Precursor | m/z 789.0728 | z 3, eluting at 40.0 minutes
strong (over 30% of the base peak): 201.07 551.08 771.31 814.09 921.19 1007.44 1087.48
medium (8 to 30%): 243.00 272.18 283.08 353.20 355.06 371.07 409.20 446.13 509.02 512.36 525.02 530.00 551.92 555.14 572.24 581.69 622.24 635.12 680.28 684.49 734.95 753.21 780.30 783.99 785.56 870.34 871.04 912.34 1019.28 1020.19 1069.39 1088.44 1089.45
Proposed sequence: AEAGPVTLGTTVDTTHLENVSPR (confidence 99%)
Error: +1.9 ppm
Bonds covered: 10 of 22
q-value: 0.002
Protein match: Actin filament-associated protein 1-like 2 (AFAP1L2, Q8N4X5)
Protein positions: 747-769
Residues whose order the peaks leave open: A1-E2, A3-G4, P5-V6, D13-E18, N19-R23
Fragment annotation:
201.07  b2
272.18  y2 or b3
572.24  y5
635.12  y11++
684.49  y12++
734.95  y13++
785.56  y14++
814.09  y15++
870.34  y16++
921.19  y17++
1019.28  y19++
1087.48  b22-H2O++ or b22-NH3++

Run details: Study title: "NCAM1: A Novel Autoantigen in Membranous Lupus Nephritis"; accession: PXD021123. The analysed material came from Homo sapiens. The digestion used trypsin. Acquisition instrument: Orbitrap Fusion Lumos. Fragments were measured at unit resolution, so match them within 0.5 m/z.